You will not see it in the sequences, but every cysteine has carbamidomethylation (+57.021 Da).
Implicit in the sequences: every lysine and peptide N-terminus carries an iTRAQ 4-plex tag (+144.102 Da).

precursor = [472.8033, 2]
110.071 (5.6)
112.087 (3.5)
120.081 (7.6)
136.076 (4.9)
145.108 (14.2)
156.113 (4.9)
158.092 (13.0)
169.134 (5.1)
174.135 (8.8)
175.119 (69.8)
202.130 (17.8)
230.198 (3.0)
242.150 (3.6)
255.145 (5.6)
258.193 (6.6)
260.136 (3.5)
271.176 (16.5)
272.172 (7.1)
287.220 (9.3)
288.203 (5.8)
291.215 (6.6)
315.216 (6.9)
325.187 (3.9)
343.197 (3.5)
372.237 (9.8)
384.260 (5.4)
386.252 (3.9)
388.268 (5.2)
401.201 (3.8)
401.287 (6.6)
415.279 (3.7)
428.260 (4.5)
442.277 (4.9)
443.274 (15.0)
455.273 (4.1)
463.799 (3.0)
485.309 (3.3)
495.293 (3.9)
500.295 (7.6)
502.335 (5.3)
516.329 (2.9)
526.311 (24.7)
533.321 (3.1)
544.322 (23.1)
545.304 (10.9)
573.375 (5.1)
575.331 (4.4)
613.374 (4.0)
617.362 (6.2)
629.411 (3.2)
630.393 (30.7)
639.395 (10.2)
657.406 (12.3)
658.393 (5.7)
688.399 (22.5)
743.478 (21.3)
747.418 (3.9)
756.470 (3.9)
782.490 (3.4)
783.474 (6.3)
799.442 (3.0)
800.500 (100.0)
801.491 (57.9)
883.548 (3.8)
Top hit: GLGATLLR
Reliability: confident, 99%
Mods: only the fixed ones
Precursor mass error: -1.7 ppm
Matched intensity: 51%
Bond coverage: 7 of 7
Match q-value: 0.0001
Neutral mass: 943.592 Da
Order not shown by the fragments: none
Fragment matches:
112.087,imm. R-NH3
145.108,intact tag
158.092,y1-NH3
174.135,a1
175.119,y1
202.130,b1
242.150,int(LGA)
271.176,y2-NH3
287.220,a2
288.203,y2
315.216,b2
343.197,int(LGAT)
372.237,b3
384.260,y3-NH3
401.287,y3
415.279,a4
443.274,b4
463.799,precursor-H2O(2+)
485.309,y4-NH3
502.335,y4
516.329,a5
526.311,b5-H2O
544.322,b5
573.375,y5
629.411,a6
630.393,y6
639.395,b6-H2O
657.406,b6
743.478,y7

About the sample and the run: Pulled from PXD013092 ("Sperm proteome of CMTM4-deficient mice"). Source species: Mus musculus. Recorded for this sample: material: sperm; itraq mix: Cmtm4 knockout and wild type. The protease here was trypsin. The instrument was Q Exactive.